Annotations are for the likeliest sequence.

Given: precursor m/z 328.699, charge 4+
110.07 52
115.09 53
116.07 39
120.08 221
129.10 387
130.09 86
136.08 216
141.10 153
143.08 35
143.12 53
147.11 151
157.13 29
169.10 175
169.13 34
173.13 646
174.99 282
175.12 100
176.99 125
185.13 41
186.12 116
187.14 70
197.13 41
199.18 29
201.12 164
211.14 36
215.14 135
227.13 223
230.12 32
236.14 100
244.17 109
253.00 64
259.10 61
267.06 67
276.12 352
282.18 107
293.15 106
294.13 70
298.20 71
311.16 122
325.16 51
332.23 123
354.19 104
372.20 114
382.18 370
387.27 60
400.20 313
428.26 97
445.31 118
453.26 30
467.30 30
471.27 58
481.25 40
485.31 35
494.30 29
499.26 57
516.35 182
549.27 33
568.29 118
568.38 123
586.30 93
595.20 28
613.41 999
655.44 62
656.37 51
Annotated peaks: y1-H2O at 129.10; y1-NH3 at 130.09; y1 at 147.11; int(LPA) at 282.18; b3-H2O at 325.16; y2 at 332.23; a4 at 372.20; b4-H2O at 382.18; b4 at 400.20; y3 at 445.31; int(PALK(+57.02)) at 467.30; a5 at 471.27; b5-H2O at 481.25; y9^2+ at 485.31; b5 at 499.26; y4 at 516.35; b6-H2O at 568.29; b6 at 586.30; y5 at 613.41
Assignment: ERGGVSLPALK(+57.02)K
ID confidence: 90%
Modifications: carbamidomethylation on K11 | Chemical formula: C57H102N18O17 | Backbone bonds with an ion: 9 of 11 | Order taken from the database: E1-G3

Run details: Organism(s): Mus musculus. The digesting enzyme was trypsin. Measurements were performed with Q Exactive HF as the instrument. Where isotope peaks gave a fragment's charge, it was converted to its singly charged m/z.